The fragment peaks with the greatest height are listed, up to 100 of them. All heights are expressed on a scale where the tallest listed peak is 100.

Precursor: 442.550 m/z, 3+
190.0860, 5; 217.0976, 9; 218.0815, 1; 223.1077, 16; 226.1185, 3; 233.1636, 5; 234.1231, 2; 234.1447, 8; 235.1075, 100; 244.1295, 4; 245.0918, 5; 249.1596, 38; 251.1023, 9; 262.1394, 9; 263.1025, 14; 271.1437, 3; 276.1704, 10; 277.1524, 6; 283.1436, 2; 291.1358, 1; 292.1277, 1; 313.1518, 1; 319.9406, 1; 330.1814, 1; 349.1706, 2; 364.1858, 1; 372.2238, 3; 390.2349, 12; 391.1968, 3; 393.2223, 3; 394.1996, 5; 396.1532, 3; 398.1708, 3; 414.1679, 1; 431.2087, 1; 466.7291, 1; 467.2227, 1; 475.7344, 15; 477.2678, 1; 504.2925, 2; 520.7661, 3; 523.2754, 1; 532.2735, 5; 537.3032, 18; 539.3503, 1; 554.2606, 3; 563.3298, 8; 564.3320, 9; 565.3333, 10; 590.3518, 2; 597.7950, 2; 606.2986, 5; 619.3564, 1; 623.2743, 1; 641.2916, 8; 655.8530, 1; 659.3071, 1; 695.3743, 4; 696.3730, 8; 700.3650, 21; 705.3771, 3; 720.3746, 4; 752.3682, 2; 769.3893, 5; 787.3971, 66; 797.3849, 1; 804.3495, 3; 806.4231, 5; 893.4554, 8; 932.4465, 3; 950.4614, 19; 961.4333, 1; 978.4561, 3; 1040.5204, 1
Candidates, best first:
1. DFLYSYFKDK [secure]
Mods: none
Molecular formula: C65H88N12O18
Explained intensity: 73%
Bonds covered: 7 of 9
From protein: Leukotriene A-4 hydrolase (LTA4H, P09960)
Measured neutral mass: 1324.628 Da
Residues the ladder does not order: D1-F2, D9-K10
Fragment ions: 223.1077 (internal YS-CO); 235.1075 (a2+); 244.1295 (y2-H2O+); 245.0918 (b2-H2O+); 249.1596 (internal LY-CO); 251.1023 (internal YS); 262.1394 (y2+); 263.1025 (b2+); 276.1704 (internal FK); 277.1524 (internal LY); 364.1858 (internal LYS); 372.2238 (y3-H2O+); 390.2349 (y3+); 391.1968 (internal FKD); 394.1996 (y6++); 396.1532 (internal YSY-H2O); 398.1708 (internal SYF); 414.1679 (internal YSY); 466.7291 (y7-H2O++); 467.2227 (y7-NH3++); 475.7344 (y7++); 523.2754 (y8-H2O++); 532.2735 (y8++); 537.3032 (y4+); 554.2606 (internal YFKD); 700.3650 (y5+); 769.3893 (y6-H2O+); 787.3971 (y6+); 932.4465 (y7-H2O+); 950.4614 (y7+)

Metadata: Sample organism: Homo sapiens. Sample details: material: exosomes (extracellular vesicles) from AML blasts; clinical group: acute myeloid leukemia; method: LC-MS/MS, Q Exactive. Proteolysis was carried out with trypsin. For these spectra the fragmentation method was HCD.